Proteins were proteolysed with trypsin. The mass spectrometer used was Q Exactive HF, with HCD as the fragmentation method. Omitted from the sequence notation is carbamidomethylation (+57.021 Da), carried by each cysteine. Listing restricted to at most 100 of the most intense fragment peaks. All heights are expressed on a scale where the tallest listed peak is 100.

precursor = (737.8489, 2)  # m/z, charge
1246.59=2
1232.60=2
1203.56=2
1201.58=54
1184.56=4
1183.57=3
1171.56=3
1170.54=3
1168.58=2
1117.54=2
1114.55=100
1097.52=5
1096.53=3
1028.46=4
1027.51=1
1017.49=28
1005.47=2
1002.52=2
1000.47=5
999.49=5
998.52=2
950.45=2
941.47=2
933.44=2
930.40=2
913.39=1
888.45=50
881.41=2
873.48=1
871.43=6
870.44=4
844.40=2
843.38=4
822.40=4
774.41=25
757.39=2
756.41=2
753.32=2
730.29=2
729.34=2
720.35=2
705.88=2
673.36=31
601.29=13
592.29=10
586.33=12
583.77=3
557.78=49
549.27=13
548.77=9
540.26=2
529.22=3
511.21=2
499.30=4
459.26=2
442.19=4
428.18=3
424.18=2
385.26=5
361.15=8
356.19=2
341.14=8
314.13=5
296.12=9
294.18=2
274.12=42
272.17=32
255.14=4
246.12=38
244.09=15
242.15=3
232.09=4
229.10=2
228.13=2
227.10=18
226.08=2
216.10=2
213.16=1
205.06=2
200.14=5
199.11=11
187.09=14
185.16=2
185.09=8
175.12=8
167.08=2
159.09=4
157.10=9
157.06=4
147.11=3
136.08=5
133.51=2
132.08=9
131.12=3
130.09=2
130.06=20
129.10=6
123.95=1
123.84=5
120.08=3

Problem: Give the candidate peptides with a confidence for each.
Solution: SWSPENTSSNIPR [99%]

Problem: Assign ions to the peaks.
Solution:
- internal SP-CO, 157.10
- Imm-W, 159.09
- internal SP-H2O, 167.08
- y1, 175.12
- internal SP, 185.09
- internal PE-CO, 199.11
- internal NI-CO, 200.14
- internal NT, 216.10
- internal EN-H2O, 226.08
- internal PE, 227.10
- internal NI, 228.13
- internal EN, 244.09
- a2, 246.12
- y2-NH3, 255.14
- y2, 272.17
- b2, 274.12
- internal SPE-H2O, 296.12
- internal SPE, 314.13
- internal PEN, 341.14
- b3, 361.15
- y3, 385.26
- internal SPEN, 428.18
- internal PENT, 442.19
- y4, 499.30
- internal PENTS, 529.22
- y10-H2O++, 548.77
- y10-NH3++, 549.27
- y10++, 557.78
- y5, 586.33
- y11-H2O++, 592.29
- y11++, 601.29
- y6, 673.36
- parent-NH3++, 729.34
- y7, 774.41
- y8-H2O, 870.44
- y8-NH3, 871.43
- y8, 888.45
- y9-H2O, 999.49
- y9-NH3, 1000.47
- y9, 1017.49
- y10-H2O, 1096.53
- y10-NH3, 1097.52
- y10, 1114.55
- y11-H2O, 1183.57
- y11-H2O 13C, 1184.56
- y11, 1201.58

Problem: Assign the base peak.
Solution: The peak at m/z 1114.55 is the ion y10, which here means the last 10 residues (PENTSSNIPR), charge 1+.

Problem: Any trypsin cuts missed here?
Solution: Missed sites: 0.

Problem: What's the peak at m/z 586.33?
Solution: Peak m/z 586.33 -> y5: the last 5 residues (SNIPR), charge 1+.